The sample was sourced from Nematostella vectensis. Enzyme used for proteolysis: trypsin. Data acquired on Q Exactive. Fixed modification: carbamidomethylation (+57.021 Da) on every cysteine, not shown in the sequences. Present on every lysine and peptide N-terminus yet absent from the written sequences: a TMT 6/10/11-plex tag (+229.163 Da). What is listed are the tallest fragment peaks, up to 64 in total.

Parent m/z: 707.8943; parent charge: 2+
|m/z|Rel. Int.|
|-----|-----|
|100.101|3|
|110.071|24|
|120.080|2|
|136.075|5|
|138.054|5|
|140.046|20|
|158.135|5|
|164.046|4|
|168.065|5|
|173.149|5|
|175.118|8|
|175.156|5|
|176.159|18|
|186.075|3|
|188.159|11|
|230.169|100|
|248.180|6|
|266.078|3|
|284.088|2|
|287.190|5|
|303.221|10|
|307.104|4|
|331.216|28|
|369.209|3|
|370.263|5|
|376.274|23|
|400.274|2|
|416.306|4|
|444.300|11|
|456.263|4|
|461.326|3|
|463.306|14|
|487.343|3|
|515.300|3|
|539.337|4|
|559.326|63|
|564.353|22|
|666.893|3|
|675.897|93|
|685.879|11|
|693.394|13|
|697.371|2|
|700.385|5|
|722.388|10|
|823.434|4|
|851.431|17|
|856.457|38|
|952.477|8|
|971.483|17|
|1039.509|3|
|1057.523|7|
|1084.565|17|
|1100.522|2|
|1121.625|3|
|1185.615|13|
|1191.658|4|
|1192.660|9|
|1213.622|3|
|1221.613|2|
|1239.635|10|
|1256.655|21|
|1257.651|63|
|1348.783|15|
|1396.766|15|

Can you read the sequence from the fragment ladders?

Given a precursor m/z of 707.8943 and a charge of 2+, the neutral mass equals 1413.774 Da.

From a start of water plus a proton (19.018), the y ions read from the C-terminal end:
y1 376.274: +357.256 = K(+229.16)
y2 463.306: +87.032 = S
y3 564.353: +101.047 = T
y4 693.394: +129.041 = E
y5 856.457: +163.063 = Y
y6 971.483: +115.026 = D
y7 1084.565: +113.082 = L/I
Difference between MH+ and the last y ion: 330.22 = T with the terminal +229.16

With a proton (1.007) as the starting point, the b ladder from the N-terminus reads:
b1 331.216: +330.209 = T with the terminal +229.16
b2 444.300: +113.084 = L/I
b3 559.326: +115.026 = D
b4 722.388: +163.062 = Y
b5 851.431: +129.043 = E
b6 952.477: +101.046 = T
b7 1039.509: +87.032 = S
Step from the final b ion to the whole peptide (MH+ - H2O): 357.26 = K(+229.16)

TLDYETSK matches; calculated mass 1413.776 Da. The masses do not tell L from I, so that choice is not read from the ladders.

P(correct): 99%
Peak annotations:
| m/z | ion |
|---|---|
| 136.075 | Y immonium |
| 230.169 | whole tag |
| 303.221 | a1+ |
| 331.216 | b1+ |
| 376.274 | y1+ |
| 416.306 | a2+ |
| 444.300 | b2+ |
| 463.306 | y2+ |
| 559.326 | b3+ |
| 564.353 | y3+ |
| 693.394 | y4+ |
| 722.388 | b4+ |
| 823.434 | a5+ |
| 851.431 | b5+ |
| 856.457 | y5+ |
| 952.477 | b6+ |
| 971.483 | y6+ |
| 1039.509 | b7+ |
| 1084.565 | y7+ |